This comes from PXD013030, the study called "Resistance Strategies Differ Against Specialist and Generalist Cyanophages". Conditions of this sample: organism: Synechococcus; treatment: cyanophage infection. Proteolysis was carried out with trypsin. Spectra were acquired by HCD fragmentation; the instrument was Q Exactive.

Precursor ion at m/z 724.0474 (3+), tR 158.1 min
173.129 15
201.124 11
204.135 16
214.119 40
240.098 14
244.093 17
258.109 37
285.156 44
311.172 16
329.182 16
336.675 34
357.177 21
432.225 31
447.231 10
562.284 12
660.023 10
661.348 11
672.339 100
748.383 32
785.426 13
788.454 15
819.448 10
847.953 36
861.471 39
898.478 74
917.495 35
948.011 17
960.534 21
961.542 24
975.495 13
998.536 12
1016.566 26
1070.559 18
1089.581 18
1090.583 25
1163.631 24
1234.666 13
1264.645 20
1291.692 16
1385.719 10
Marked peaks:
447.231: y4
672.339: y6
336.675: y6^2+
785.426: y7
1070.559: y10
1264.645: y12
819.448: y15^2+
847.953: y16^2+
898.478: y17^2+
948.011: y18^2+
998.536: y19^2+
1385.719: b14
258.109: b3-H2O
357.177: b4-H2O
173.129: TV-CO internal
201.124: TV internal
Assignment: SSTVTGFLIGHGEVIPQASNR - secure, 99%
PTMs: none; Elemental formula: C94H152N28O31; Theoretical neutral mass: 2169.1178 Da; Mass error: +1.2 ppm; Explained intensity: 45%; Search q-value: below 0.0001; Order not fixed by the main ion series: F7-I9, G10-H11, G12-V14, P16-Q17, A18-R21